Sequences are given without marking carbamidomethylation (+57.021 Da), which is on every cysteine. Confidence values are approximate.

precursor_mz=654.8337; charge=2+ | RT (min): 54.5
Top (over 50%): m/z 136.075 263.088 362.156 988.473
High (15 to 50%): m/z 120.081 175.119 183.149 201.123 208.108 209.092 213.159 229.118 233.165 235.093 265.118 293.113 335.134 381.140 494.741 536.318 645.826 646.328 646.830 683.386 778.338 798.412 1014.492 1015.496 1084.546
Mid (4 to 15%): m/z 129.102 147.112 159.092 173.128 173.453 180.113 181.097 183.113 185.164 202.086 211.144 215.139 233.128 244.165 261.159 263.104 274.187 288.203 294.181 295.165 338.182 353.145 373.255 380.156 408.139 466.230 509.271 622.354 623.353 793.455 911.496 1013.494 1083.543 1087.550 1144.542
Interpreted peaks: 175.119 y1; 274.187 y2; 373.255 y3; 536.318 y4; 683.386 y5; 798.412 y6; 911.496 y7; 1083.543 y9; 208.108 b2-H2O; 209.092 b2-NH3; 380.156 b4-H2O; 381.140 b4-NH3; 645.826 precursor-H2O++; 120.081 immonium F; 136.075 immonium Y; 646.328 precursor-H2O++ isotope; 646.830 precursor-H2O++ 2nd isotope
Best match: QPGDIDFYVVR [0.99]
Modified residues: none
Chemical formula: C60H89N15O18
Calculated monoisotopic mass: 1307.6510 Da
Mass error: +1.4 ppm
Share of listed intensity explained: 41%
Cleavages seen: 8 of 10
Source protein: D-malate dehydrogenase [decarboxylating] (dmlA, P76251)
Protein's organism: Escherichia coli
Stretches of unproven order: Q1-P2, G3-D4
Likely co-fragmented peptide: YEDFELGGTFK, 2+, precursor 653.30. Ions: 147.112 y1; 293.113 b2; 294.181 y2; 408.139 b3; 509.271 y5; 622.354 y6; 1013.494 y9

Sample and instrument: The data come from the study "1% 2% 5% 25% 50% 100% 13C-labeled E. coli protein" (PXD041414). The specimen is from Escherichia coli. Escherichia coli was grown in M9 medium with glucose at several 13C atom abundances (natural abundance up to 99%) to provide partially labelled proteomes for developing and testing Aerith, a software tool that simulates and visualises isotopic envelopes of labelled peptides and metabolites. A few 50% runs were re-acquired with different precursor isolation windows. Sample details: material: cells; medium: M9 minimal medium with glucose; extract: TCA-acetone protein extract, FASP tryptic digest; treatment: 13C-glucose labelling; dose: 5% 13C atom abundance. The sample was digested using trypsin. Mass spectrometer: Orbitrap Fusion. Fragmentation method: HCD.